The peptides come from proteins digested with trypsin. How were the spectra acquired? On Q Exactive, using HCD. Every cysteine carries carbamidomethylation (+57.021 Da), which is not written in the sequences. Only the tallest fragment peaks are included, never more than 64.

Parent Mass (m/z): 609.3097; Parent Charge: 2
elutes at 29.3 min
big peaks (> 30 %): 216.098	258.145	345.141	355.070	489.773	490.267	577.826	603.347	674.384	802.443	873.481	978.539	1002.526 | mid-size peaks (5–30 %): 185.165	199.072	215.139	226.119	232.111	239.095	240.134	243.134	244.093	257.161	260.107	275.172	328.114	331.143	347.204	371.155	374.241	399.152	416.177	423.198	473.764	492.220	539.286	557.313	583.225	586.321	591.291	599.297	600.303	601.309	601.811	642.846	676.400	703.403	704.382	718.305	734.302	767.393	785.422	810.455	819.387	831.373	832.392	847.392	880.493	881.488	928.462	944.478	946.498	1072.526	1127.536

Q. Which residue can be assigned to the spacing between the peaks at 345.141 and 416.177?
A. Between the peaks lies a gap of 71.036, matching alanine (A), for which the residue mass is 71.037.

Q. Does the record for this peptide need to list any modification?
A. Yes: methylation on E8.

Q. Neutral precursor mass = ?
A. A neutral mass of 1216.605 Da follows from (m/z − 1.00728) × 2.

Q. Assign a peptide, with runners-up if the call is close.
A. TNEAQAIE(me)TAR
Probability: 90%
Other contenders: none in contention

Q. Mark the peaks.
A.
m/z 199.072: b2-17
m/z 216.098: b2
m/z 244.093: internal-NE
m/z 328.114: b3-17
m/z 345.141: b3
m/z 347.204: y3
m/z 399.152: b4-17
m/z 416.177: b4
m/z 490.267: y4
m/z 586.321: y5-17
m/z 600.303: precursor-18(2+)
m/z 603.347: y5
m/z 674.384: y6
m/z 785.422: y7-17
m/z 802.443: y7
m/z 873.481: y8
m/z 1002.526: y9